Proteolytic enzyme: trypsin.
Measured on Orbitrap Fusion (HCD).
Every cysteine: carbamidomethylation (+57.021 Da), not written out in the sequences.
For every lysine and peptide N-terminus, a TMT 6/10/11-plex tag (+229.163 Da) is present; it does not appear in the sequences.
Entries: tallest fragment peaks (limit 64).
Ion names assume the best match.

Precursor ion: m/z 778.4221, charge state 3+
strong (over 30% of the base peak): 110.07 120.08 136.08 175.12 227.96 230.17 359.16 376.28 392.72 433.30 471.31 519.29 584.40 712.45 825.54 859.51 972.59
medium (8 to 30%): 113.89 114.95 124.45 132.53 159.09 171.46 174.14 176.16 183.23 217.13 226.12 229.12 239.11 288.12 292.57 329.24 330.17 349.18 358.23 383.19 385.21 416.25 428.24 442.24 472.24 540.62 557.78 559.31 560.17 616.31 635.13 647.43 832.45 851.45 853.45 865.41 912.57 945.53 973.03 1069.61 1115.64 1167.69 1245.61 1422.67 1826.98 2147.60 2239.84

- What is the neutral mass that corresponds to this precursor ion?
  2332.244 Da, obtained as 3 × (m/z − 1.00728).

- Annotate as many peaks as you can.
  175.12,y1 +R
349.18,y3 +SS
519.29,y5 +GI
358.23,b1 +Q
471.31,b2 +L
584.40,b3 +L
712.45,b4 +Q
825.54,b5 +L
912.57,b6 +S
120.08,imm. F
230.17,intact tag

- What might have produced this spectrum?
  QLLQLSPFEQQCIGISSR
Confidence in the match: secure, 99%
Also possible: none

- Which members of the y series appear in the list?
  y1, y3 and y5.

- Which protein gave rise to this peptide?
  Nuclear envelope integral membrane protein (Nemp, Q9VXD6), residues 111 to 128 (shared; other genes: 1).